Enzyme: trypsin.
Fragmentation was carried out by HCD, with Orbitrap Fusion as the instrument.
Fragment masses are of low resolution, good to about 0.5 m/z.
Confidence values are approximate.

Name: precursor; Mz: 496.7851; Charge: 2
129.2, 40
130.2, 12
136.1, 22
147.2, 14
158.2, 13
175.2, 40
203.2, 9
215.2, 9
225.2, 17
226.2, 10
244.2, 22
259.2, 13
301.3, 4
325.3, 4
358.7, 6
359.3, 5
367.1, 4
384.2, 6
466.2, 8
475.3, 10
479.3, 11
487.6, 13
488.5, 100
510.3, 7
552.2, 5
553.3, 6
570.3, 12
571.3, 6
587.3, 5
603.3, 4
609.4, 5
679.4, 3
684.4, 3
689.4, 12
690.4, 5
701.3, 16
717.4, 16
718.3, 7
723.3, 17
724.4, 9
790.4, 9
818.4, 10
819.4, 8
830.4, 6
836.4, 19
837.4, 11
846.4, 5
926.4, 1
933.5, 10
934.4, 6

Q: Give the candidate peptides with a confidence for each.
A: RINVSFTR - 99%

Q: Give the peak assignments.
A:
y1	175.2
y4	510.3
y5	609.4
y6	723.3
y7	836.4
b3	384.2
b5	570.3
b6	717.4
b7	818.4
y1-NH3	158.2
y2-NH3	259.2
b3-NH3	367.1
b4-NH3	466.2
b5-H2O	552.2
b5-NH3	553.3
a1	129.2
a6	689.4
a7	790.4
prec-H2O++	487.6
b5 13C	571.3
b6 13C	718.3
y6 13C	724.4
y7 13C	837.4

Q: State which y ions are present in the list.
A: y1, y4, y5, y6 and y7.

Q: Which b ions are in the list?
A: b3, b5, b6 and b7.